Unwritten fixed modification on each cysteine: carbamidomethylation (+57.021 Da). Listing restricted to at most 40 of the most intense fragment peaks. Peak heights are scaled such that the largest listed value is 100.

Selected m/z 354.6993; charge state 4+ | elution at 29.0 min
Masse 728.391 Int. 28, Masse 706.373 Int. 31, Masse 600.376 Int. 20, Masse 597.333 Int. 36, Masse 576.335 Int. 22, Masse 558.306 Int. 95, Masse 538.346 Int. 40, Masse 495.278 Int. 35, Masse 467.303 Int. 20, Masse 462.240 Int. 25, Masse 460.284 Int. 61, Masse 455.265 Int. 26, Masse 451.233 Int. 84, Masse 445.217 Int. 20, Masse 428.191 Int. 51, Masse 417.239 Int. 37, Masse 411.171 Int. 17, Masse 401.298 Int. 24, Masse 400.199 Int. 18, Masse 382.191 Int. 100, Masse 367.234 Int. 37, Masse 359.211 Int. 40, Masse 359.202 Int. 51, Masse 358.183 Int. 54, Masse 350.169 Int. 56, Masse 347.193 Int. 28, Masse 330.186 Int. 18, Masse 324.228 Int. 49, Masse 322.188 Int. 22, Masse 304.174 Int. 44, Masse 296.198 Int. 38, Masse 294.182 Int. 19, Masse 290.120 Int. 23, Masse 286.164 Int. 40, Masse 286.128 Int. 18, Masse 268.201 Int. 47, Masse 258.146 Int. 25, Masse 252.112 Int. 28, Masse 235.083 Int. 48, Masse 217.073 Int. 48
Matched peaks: y3 = 347.193 | y4 = 460.284 | y5 = 597.333 | y6 = 728.391 | b4 = 462.240 | y2-H2O = 258.146 | b4-NH3 = 445.217 | b5-NH3 = 558.306 | internal HIA = 322.188 | internal PLL = 324.228 | internal LMH = 382.191 | internal HIAE = 451.233 | internal LLMH = 495.278
Interpretation: LNHPLLMHIAEK 0.90
Mods: none
Molecular formula: C64H106N18O16S
Theoretical neutral mass: 1414.7755 Da
Precursor mass error: -5.2 ppm
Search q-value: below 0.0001
Protein: Carboxymethylenebutenolidase (CCNA_03874, A0A0H3CEA0)
Taxon: Caulobacter vibrioides
Measured neutral mass: 1414.768 Da
Order not fixed by the main ion series: L1-P4, A10-K12

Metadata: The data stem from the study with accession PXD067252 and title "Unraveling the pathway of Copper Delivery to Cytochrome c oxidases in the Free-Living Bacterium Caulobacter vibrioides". The sample comes from Caulobacter vibrioides NA1000. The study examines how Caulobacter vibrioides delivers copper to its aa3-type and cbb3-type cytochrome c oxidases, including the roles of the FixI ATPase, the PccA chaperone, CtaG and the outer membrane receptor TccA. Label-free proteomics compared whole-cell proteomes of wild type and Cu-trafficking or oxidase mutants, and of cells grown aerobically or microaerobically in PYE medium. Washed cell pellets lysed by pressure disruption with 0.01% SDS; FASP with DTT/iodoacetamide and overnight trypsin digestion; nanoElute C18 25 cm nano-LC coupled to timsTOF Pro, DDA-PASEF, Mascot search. Recorded for this sample: strain: NA1000; material: whole cells. Protein cleavage by trypsin. Spectra were acquired on timsTOF Pro.